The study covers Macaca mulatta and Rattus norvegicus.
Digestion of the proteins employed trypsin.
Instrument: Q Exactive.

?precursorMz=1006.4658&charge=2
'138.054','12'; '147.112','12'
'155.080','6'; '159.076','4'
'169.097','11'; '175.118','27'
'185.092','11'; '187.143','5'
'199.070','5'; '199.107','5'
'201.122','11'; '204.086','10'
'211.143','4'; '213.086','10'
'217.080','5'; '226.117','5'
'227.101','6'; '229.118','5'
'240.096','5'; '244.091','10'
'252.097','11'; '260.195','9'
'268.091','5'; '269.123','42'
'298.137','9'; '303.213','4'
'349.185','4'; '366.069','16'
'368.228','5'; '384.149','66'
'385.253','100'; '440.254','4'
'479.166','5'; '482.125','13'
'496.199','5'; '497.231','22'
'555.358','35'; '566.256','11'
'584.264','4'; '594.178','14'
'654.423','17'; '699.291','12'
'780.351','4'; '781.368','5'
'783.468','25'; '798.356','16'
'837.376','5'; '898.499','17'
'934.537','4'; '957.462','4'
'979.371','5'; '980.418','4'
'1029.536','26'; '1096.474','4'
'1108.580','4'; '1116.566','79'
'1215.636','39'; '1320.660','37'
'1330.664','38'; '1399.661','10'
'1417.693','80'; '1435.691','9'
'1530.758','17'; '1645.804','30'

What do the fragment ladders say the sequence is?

A precursor at m/z 1006.4658 with charge 2+ means a neutral mass of 2010.917 Da.

The y series is read from the C-terminus and starts from water plus a proton (19.018):
y1 175.118: +156.100 = R
y3 385.253: +210.135 = a gap consistent with L/I + P
y5 555.358: +170.105 = a gap consistent with A + V, or G + L/I
y6 654.423: +99.065 = V
y7 783.468: +129.045 = E
y8 898.499: +115.031 = D
y9 1029.536: +131.037 = M
y10 1116.566: +87.030 = S
y11 1215.636: +99.070 = V
y12 1330.664: +115.028 = D
y13 1417.693: +87.029 = S
y14 1530.758: +113.065 = L/I
y15 1645.804: +115.046 = D
Delta mass, final y ion to intact peptide (MH+): 366.12 = a gap, left open

These singly charged ions give only part of the sequence: (366.12 Da)DLSDVSMDEV(170.105 Da)(210.135 Da)R. L = Leu or Ile.

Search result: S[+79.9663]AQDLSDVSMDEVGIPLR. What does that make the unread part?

Gap 366.12 -> S[+79.9663]AQ (366.094)
Gap 170.105 -> GI (170.106)
Gap 210.135 -> PL (210.137)
Peptide mass: 2010.897 Da (calculated).

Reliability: confident
Marked peaks:
y1	175.118
y3	385.253
y5	555.358
y6	654.423
y7	783.468
y8	898.499
y9	1029.536
y10	1116.566
y11	1215.636
y12	1330.664
y13	1417.693
y14	1530.758
y15	1645.804
b4	482.125
y3-NH3	368.228
b3-H3PO4	269.123
b4-H3PO4	384.149
b5-H3PO4	497.231
b6-H3PO4	584.264
b7-H3PO4	699.291
b8-H3PO4	798.356
p-H3PO4^2	957.462
int. LS	201.122
int. IP	211.143
int. DL	229.118
int. QD	244.091